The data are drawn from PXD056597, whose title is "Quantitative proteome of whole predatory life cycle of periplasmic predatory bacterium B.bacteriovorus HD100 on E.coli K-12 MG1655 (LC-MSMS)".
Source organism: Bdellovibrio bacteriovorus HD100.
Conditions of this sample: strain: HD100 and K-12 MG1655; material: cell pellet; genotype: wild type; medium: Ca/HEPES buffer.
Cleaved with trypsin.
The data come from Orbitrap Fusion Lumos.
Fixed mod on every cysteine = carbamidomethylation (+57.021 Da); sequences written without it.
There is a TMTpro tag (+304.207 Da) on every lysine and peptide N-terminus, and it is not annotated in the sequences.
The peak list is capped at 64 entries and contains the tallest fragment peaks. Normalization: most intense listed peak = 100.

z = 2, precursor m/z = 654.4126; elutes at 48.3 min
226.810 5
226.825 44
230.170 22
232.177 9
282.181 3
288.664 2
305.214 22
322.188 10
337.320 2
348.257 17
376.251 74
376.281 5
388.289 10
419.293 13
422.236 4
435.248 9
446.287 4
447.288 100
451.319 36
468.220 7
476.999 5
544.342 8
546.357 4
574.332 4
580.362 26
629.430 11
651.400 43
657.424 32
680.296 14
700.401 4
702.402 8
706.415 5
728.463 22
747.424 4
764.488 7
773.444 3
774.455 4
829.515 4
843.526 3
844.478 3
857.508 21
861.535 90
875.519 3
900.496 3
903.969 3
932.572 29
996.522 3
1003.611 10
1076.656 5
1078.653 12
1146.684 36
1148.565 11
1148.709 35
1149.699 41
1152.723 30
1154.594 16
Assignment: AAPIAEK 99%
Modified residues: only the fixed ones | Calculated mass: 1306.8106 Da | Precursor mass error: +0.0 ppm | Explained intensity: 59% | Bond coverage: 6 of 6 | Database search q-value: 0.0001 | Source protein: Lipoprotein (Bd0050, Q6MRM5) | Protein positions: 120-126 | Order not fixed by the main ion series: none
Fragment assignments: 451.32 y1 +K | 580.36 y2 +E | 651.40 y3 +A | 764.49 y4 +I | 861.54 y5 +P | 932.57 y6 +A | 376.25 b1 +A | 447.29 b2 +A | 544.34 b3 +P | 657.42 b4 +I | 728.46 b5 +A | 857.51 b6 +E | 843.53 y5-H2O | 348.26 a1 | 419.29 a2 | 629.43 a4 | 829.52 a6 | 282.18 internal API | 305.21 whole tag